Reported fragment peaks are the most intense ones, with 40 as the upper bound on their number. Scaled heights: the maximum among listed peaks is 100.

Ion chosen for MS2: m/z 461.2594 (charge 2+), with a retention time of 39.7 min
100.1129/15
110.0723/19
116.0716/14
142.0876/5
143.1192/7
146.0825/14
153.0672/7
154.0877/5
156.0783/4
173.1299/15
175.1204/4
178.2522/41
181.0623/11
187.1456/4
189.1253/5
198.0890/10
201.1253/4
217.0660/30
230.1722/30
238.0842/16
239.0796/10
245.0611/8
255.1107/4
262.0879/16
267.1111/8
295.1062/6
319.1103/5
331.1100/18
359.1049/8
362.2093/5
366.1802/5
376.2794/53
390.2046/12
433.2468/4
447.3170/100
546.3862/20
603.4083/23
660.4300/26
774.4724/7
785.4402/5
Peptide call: M[Oxidation]NGGVAK[TMT6plex]
Probability correct: 99%
PTMs: oxidation on M1 and a TMT 6/10/11-plex tag on K7 | Chemical formula: C35[13C]4H69N10[15N]O12S | Precursor mass error: +9.8 ppm | Bonds covered: 6 of 6 | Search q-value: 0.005 | Source protein: Formate--tetrahydrofolate ligase 1 (fhs1, Q251P8) | Location: 336-342 | Observed mass: 920.504 Da
Explained peaks:
mz,ion
376.2794,y(1)
447.3170,y(2)
546.3862,y(3)
603.4083,y(4)
660.4300,y(5)
774.4724,y(6)
262.0879,b(2)
319.1103,b(3)
198.0890,b(2)-CH4SO
245.0611,b(2)-NH3
255.1107,b(3)-CH4SO
359.1049,b(4)-NH3
230.1722,whole tag

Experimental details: The sample was sourced from Desulfitobacterium hafniense DCB-2. Experimental condition: strain: DCB-2; material: cells; extract: OFF-Gel peptide fraction; fraction: 10. Protease for the digest: trypsin. Precursors were fragmented using HCD; instrument: Orbitrap Fusion Lumos.